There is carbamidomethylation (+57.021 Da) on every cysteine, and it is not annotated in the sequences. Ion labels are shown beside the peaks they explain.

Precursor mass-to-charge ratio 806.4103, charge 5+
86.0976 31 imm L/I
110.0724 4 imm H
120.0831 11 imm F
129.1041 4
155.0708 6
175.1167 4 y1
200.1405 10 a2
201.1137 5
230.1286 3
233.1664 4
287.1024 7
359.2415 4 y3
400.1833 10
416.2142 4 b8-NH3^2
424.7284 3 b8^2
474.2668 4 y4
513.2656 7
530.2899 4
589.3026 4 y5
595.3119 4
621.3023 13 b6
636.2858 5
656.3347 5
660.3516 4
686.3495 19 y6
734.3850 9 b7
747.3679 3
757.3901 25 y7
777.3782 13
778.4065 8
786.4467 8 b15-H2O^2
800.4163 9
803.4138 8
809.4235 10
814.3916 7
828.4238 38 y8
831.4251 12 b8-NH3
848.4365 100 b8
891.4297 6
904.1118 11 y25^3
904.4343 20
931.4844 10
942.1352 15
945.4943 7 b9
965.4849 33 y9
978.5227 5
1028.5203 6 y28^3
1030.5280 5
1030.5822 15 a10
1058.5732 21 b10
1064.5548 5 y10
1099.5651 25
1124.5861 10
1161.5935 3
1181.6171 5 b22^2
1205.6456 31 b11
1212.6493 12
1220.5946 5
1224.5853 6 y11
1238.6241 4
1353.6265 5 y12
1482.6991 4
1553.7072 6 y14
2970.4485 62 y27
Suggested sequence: NIGQHALNPLFIASLAETKLDDIAEECVHAAPDDLAR
Estimated confidence: 50%
Not ruled out: NIGQHALNPLFIASIAETKLDDIAEECVHAAPDDLAR [50%]
Measured neutral mass: 4027.015 Da

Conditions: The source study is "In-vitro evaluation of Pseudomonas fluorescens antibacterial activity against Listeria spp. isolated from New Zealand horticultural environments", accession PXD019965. The biological source of the sample is Pseudomonas fluorescens. Conditions of this sample: material: cells; medium: BHI broth; time: 24 h growth; extract: whole-cell lysate, tryptic digest. Protease: trypsin. MS instrument: TripleTOF 6600.